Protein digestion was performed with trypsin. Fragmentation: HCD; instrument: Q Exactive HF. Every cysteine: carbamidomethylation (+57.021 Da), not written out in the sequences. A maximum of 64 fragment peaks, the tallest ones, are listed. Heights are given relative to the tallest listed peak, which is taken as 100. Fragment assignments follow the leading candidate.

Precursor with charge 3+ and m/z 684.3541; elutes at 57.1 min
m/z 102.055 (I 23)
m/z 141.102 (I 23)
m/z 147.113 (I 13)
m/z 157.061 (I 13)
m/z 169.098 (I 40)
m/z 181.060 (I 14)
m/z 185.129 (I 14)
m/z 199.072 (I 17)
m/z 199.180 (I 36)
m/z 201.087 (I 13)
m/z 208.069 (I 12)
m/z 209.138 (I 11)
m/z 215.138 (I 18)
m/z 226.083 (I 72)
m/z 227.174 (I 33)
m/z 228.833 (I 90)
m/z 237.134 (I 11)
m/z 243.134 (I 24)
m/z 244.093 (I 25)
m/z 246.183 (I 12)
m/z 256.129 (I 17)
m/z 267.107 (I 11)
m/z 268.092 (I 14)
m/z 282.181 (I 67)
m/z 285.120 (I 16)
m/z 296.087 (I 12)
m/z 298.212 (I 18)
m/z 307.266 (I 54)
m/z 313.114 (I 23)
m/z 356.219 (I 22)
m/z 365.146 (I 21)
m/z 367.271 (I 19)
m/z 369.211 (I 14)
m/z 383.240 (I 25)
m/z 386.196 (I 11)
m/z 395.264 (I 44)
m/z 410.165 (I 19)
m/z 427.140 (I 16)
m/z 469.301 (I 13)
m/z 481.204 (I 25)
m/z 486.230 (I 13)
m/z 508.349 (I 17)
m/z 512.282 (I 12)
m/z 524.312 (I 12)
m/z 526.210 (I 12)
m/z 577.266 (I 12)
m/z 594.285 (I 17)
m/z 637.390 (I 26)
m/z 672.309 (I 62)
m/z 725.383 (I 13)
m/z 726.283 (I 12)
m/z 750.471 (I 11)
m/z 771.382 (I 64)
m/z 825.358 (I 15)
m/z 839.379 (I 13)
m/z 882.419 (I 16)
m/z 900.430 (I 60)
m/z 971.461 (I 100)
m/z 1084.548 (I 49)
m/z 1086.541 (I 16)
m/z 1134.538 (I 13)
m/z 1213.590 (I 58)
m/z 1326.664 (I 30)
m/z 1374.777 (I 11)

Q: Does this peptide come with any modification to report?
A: No reportable modification.

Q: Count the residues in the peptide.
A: Length: 18 residues.

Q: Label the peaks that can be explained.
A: y1 +K (147.113), y2 +V (246.183), y3 +H (383.240), y4 +E (512.282), y5 +C (672.309), y6 +V (771.382), y6++ (386.196), y7 +E (900.430), y8 +A (971.461), y8++ (486.230), y9 +L (1084.548), y10 +E (1213.590), y11 +I (1326.664), b2 +EN (244.093), b7 (725.383), y7-H2O (882.419), b2-H2O (226.083), b3-H2O (313.114), b4-H2O (410.165), b5-H2O (481.204), b6-H2O (594.285), a1 (102.055), int PA-CO (141.102), int PA (169.098), int AL (185.129), int LL-CO (199.180), int AE (201.087), int HV-CO (209.138), int IE-CO (215.138), int LL (227.174), int HV (237.134), int IE (243.134), int SPA (256.129), int EH (267.107), int PAL (282.181), int ALL (298.212), int LIE (356.219), int SPAL (369.211), int PALL (395.264), int CEH (427.140), int LLIE (469.301), int PALLI (508.349), int VCEH (526.210), int PALLIE (637.390)

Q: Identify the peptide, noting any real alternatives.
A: ENSPALLIELAEVCEHVK
Certainty: 99%
Next best: n/a